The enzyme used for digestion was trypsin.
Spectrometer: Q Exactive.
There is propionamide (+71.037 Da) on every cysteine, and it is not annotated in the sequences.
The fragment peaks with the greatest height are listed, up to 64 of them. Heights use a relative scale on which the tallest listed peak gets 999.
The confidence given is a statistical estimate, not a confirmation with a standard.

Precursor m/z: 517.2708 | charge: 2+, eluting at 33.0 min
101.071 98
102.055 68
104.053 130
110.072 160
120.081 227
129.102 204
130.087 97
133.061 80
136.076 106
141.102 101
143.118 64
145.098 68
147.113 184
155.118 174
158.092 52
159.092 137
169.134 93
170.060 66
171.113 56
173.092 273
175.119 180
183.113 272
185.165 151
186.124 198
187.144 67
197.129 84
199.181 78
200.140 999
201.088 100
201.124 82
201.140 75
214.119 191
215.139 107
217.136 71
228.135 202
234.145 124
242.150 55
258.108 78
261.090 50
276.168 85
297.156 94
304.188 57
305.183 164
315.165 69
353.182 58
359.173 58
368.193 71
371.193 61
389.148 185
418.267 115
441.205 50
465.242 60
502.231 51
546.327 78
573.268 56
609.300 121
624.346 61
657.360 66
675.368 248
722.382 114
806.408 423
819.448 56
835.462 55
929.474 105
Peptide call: NLMEQLASK
Confidence: 99%
Modified residues: none | Formula: C43H76N12O15S | Mass error: -0.3 ppm | Matched intensity: 45% | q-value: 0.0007 | Specificity: one end was not made by the enzyme | Residues the ladder does not order: N1-L2
Fragment assignments:
  147.113 y1
  234.145 y2
  305.183 y3
  418.267 y4
  546.327 y5
  675.368 y6
  806.408 y7
  228.135 b2
  359.173 b3
  129.102 y1-H2O
  130.087 y1-NH3
  201.124 y4-NH3 2+
  657.360 y6-H2O
  200.140 a2
  353.182 internal-EQL-H2O
  371.193 internal-EQL
  389.148 internal-MEQ
  502.231 internal-LMEQ
  101.071 Q immonium
  102.055 E immonium
  104.053 M immonium